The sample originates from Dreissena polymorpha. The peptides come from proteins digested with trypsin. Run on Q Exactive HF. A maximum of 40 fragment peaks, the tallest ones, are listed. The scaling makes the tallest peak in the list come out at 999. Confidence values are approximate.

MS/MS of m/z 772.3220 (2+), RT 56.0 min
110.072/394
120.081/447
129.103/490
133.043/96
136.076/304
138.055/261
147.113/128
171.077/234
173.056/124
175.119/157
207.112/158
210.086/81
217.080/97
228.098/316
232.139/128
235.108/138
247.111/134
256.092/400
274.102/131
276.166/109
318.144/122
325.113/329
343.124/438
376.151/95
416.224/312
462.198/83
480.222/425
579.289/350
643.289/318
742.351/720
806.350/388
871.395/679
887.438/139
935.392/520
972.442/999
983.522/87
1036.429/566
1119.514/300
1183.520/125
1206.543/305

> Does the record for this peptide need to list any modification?
Yes; oxidation on M11.

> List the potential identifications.
#1 DGTSFTEYYGM[Oxidation]TR	0.99

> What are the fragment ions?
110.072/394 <?>
120.081/447 <immonium F>
129.103/490 <?>
133.043/96 <?>
136.076/304 <immonium Y>
138.055/261 <?>
147.113/128 <?>
171.077/234 <?>
173.056/124 <b2>
175.119/157 <y1>
207.112/158 <?>
210.086/81 <?>
217.080/97 <?>
228.098/316 <?>
232.139/128 <?>
235.108/138 <?>
247.111/134 <?>
256.092/400 <b3-18>
274.102/131 <b3>
276.166/109 <y2>
318.144/122 <?>
325.113/329 <?>
343.124/438 <b4-18>
376.151/95 <?>
416.224/312 <y4-64>
462.198/83 <?>
480.222/425 <y4>
579.289/350 <y5-64>
643.289/318 <y5>
742.351/720 <y6-64>
806.350/388 <y6>
871.395/679 <y7-64>
887.438/139 <?>
935.392/520 <y7>
972.442/999 <y8-64>
983.522/87 <?>
1036.429/566 <y8>
1119.514/300 <y9-64>
1183.520/125 <?>
1206.543/305 <y10-64>

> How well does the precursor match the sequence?
Since the calculated m/z is 772.3221, the error works out to -0.1 ppm.

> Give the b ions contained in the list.
b2 and b3.

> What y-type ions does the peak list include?
y1, y2, y4, y5, y6, y7 and y8.

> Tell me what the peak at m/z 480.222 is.
The m/z 480.222 peak is y4, meaning the last 4 residues (GMTR), charge 1+.